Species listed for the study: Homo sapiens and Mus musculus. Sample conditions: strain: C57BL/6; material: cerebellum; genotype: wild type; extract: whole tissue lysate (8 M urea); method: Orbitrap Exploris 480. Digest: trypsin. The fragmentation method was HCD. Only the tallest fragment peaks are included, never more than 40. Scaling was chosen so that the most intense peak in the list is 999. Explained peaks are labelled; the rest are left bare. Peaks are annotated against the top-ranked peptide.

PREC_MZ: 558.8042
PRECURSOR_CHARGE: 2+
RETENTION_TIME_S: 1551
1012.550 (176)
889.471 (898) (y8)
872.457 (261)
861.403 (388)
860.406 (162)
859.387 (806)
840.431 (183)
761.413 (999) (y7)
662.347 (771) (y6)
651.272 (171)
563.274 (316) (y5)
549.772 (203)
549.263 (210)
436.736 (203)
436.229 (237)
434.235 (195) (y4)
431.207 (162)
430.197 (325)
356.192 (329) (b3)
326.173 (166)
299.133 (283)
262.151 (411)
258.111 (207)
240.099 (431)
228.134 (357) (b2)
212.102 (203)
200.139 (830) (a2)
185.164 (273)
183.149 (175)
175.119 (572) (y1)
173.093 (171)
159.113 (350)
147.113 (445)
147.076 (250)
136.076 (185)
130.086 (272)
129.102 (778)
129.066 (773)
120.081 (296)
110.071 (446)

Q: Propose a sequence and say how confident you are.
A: NLQVVETSAR
Estimated probability: 0.99

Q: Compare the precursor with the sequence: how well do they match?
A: Compared with the calculated m/z (558.8040), the error amounts to +0.3 ppm.

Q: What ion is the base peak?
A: The ion observed at m/z 761.413 is y7. It represents the last 7 residues (VVETSAR), charge 1+.